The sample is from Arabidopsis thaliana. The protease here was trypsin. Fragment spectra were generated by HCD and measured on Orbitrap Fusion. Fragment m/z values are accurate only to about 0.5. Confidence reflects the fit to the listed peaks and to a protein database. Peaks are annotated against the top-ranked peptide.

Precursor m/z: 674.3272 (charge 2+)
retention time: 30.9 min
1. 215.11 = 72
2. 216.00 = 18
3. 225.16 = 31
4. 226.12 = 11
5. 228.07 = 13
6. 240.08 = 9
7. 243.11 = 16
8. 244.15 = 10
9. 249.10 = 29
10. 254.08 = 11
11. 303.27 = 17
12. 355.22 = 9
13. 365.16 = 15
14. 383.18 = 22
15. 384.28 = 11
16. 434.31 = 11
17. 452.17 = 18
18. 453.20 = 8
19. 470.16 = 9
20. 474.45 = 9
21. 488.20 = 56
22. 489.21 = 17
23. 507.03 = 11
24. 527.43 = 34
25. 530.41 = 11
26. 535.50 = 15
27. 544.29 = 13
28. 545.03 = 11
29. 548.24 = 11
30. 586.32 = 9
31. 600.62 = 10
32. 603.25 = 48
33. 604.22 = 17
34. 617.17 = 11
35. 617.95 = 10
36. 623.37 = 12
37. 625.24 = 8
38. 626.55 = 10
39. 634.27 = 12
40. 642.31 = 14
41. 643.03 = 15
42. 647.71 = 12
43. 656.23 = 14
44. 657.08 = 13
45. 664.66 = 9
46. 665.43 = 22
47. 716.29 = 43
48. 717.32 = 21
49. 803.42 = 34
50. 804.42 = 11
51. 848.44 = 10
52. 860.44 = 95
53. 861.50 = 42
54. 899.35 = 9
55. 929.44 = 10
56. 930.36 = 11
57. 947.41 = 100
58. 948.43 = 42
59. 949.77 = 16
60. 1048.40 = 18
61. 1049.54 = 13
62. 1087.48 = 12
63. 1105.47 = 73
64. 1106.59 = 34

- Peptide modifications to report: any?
  No, none.

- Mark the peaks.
  303.27  y(2) +QR
603.25  y(5) +DGQ
716.29  y(6) +L
803.42  y(7) +S
860.44  y(8) +G
947.41  y(9) +S
1048.40  y(10) +T
1105.47  y(11) +G
243.11  b(2) +EL
929.44  y(9)-H2O
930.36  y(9)-NH3
1087.48  y(11)-H2O
225.16  b(2)-H2O
383.18  b(4)-H2O
470.16  b(5)-H2O
899.35  b(10)-H2O
215.11  a(2)
488.20  y(4) or b(5)
665.43  parent-H2O^2
604.22  y(5) isotope
717.32  y(6) isotope
804.42  y(7) isotope
861.50  y(8) isotope
948.43  y(9) isotope
1049.54  y(10) isotope
1106.59  y(11) isotope

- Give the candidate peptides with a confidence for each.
  ELGTSGSLDGQQR
Probability: 0.99

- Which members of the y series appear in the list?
  y2, y5, y6, y7, y8, y9, y10 and y11.

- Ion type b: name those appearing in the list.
  b2.

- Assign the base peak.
  m/z: 947.41 | Ion: y(9) | Description: the last 9 residues (SGSLDGQQR), charge 1+

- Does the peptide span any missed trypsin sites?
  No, none.